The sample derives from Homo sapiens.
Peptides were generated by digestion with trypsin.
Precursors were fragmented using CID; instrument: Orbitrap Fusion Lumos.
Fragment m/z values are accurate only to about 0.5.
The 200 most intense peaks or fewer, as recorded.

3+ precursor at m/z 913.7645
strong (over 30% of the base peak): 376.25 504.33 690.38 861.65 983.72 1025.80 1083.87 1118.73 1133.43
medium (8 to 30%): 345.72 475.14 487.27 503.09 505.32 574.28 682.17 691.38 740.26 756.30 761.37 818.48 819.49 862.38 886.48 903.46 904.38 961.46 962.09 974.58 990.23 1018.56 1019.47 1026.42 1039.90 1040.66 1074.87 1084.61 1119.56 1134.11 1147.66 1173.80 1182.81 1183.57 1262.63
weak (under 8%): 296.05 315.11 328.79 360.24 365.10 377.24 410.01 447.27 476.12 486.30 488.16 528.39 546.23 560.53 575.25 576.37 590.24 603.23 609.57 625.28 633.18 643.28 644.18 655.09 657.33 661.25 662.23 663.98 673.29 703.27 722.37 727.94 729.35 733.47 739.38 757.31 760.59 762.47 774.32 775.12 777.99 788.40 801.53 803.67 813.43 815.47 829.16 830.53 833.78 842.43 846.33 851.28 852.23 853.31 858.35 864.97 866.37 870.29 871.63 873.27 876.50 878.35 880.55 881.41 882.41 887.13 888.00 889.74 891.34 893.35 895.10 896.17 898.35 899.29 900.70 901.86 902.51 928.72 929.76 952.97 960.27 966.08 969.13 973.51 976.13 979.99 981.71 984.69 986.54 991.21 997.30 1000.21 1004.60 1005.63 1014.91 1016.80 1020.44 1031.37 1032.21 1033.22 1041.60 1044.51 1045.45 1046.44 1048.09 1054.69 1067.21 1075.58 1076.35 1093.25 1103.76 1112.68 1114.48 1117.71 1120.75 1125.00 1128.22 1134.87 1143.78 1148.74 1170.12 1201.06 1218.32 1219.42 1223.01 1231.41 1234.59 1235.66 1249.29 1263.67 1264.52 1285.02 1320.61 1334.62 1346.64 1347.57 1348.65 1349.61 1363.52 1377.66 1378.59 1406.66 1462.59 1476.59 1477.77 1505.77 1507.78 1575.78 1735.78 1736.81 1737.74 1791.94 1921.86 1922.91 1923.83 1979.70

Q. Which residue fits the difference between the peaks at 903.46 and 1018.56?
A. gap=115.10; residue=aspartate (D); residue mass=115.03

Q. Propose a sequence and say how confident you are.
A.
1) DYPVVSIEDPFDQDDWGAWQK(tmt) | 99%

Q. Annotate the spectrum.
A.
- y3^2, 345.72
- y1, 376.25
- y1 iso1, 377.24
- b4, 475.14
- b4 iso1, 476.12
- y2-NH3, 487.27
- y2-NH3 iso1, 488.16
- y6^2, 503.09
- y2, 504.33
- y2 iso1, 505.32
- b5, 574.28
- b5 iso1, 575.25
- b6-H2O, 643.28
- b6, 661.25
- y9^2, 682.17
- y3, 690.38
- y3 iso1, 691.38
- y10^2, 739.38
- b7-H2O, 756.30
- b7-H2O iso1, 757.31
- y4, 761.37
- y4 iso1, 762.47
- b7, 774.32
- y5, 818.48
- y5 iso1, 819.49
- y12^2, 861.65
- b8, 903.46
- b16^2, 961.46
- y14-H2O^2, 974.58
- y14^2, 983.72
- b17^2, 990.23
- y6, 1004.60
- b9, 1018.56
- b18^2, 1025.80
- y15^2, 1039.90
- y16^2, 1083.87
- b19^2, 1118.73
- y7, 1119.56
- y7 iso1, 1120.75
- y17^2, 1133.43
- y18-H2O^2 or b20-H2O^2, 1173.80
- y18^2 or b20^2, 1182.81
- y8, 1234.59
- y8 iso1, 1235.66
- b11, 1262.63
- b11 iso1, 1263.67
- b12, 1377.66
- b12 iso1, 1378.59
- y10, 1477.77
- b13, 1505.77
- b15, 1735.78
- b16, 1921.86
- b16 iso1, 1922.91